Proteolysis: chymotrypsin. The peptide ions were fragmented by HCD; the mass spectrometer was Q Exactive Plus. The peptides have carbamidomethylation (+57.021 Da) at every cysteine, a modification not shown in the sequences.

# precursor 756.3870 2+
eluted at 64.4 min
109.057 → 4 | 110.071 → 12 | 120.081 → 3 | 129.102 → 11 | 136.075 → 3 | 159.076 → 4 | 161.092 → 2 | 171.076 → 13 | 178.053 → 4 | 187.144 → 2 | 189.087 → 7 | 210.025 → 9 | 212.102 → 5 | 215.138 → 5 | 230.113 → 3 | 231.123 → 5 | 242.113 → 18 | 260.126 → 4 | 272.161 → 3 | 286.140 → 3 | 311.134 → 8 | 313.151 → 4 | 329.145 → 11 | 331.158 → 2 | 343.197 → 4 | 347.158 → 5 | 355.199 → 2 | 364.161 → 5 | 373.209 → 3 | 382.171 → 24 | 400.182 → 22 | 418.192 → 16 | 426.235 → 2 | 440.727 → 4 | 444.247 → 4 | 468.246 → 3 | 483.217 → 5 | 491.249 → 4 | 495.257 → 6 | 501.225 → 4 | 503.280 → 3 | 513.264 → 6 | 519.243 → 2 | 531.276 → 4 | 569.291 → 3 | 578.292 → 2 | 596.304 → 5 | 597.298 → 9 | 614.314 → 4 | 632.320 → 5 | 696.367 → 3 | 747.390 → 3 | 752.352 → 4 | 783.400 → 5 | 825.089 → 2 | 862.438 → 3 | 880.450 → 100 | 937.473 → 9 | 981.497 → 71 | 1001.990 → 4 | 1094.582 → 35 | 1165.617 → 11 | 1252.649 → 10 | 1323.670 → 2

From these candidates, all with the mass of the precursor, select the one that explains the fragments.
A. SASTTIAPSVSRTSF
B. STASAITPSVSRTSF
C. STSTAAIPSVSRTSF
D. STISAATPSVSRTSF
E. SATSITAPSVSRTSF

The answer is B, STASAITPSVSRTSF. The b and y ion matches total 9 for A, 16 for B, 9 for C, 11 for D and 11 for E.

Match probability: 99%
Assigned peaks: F immonium at 120.081; internal AS at 159.076; a2+ at 161.092; b2-H2O+ at 171.076; internal IT-CO at 187.144; b2+ at 189.087; internal ASA-H2O at 212.102; internal IT at 215.138; internal ASA at 230.113; b3-H2O+ at 242.113; b3+ at 260.126; internal SAI at 272.161; internal TPS at 286.140; b4-H2O+ at 329.145; internal TASA at 331.158; internal ASAI at 343.197; b4+ at 347.158; internal SAIT at 373.209; b5-H2O+ at 400.182; b5+ at 418.192; y8++ at 440.727; y9++ at 491.249; a6+ at 503.280; b6-H2O+ at 513.264; b6+ at 531.276; y5+ at 597.298; b7-H2O+ at 614.314; b7+ at 632.320; y6+ at 696.367; parent-H2O++ at 747.390; y7+ at 783.400; y8-H2O+ at 862.438; y8+ at 880.450; y9+ at 981.497; y10+ at 1094.582; y11+ at 1165.617; y12+ at 1252.649